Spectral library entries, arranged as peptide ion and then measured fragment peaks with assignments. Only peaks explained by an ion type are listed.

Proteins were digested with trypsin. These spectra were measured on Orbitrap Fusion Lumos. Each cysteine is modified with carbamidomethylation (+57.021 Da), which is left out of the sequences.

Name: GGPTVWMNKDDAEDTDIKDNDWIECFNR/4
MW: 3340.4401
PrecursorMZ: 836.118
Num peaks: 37
159.092 48 Imm-W
171.113 13 internal PT-CO
175.119 10 y1
181.097 15 internal PT-H2O
199.108 11 internal PT
243.145 6 internal NK
289.162 9 y2
290.133 8 internal WM-CO
295.141 51 b4-H2O
298.176 5 internal PTV
313.151 12 b4
318.128 5 internal WM
332.110 7 internal DTD
384.225 7 a5
394.209 41 b5-H2O
412.220 14 b5
436.231 16 y3
473.200 12 internal NKDD
596.262 43 y4
707.294 10 y5-H2O
725.305 100 y5
748.835 12 y11++
749.335 13 y11++ iso1
805.376 11 y12++
838.389 49 y6
913.413 6 y14++
970.928 6 y15++
977.421 7 y23+++
1024.469 32 y7
1035.448 6 y16++
1139.494 11 y8
1159.500 12 b21++
1185.992 6 y19++
1186.495 9 y19++ iso1
1253.539 24 y9
1368.566 38 y10
1496.660 15 y11
P(correct): 99%

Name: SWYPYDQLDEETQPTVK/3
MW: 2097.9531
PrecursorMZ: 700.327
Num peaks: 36
159.092 10 Imm-W
201.123 9 internal TV
217.082 10 internal DE-CO
227.067 8 internal DE-H2O
229.119 13 internal LD
230.114 7 internal TQ
233.129 28 internal YP-CO
244.093 14 internal DQ
245.077 25 internal DE
246.124 61 a2
246.182 14 y2
259.093 8 internal EE
261.124 20 internal YP
274.119 99 b2
376.151 30 internal PYD
426.272 11 y4-H2O
437.182 11 b3
444.283 100 y4
504.211 23 internal PYDQ
534.237 8 b4
539.214 13 internal YPYD
555.315 14 y5-NH3
572.342 9 y5
617.294 10 internal PYDQL
673.389 37 y6
697.299 8 b5
732.323 23 internal PYDQLD
784.421 8 y7-H2O
802.432 38 y7
913.462 7 y8-H2O
922.377 7 b7-H2O
931.475 30 y8
940.385 12 b7
1028.489 11 y9-H2O
1046.501 56 y9
1159.587 17 y10
P(correct): 99%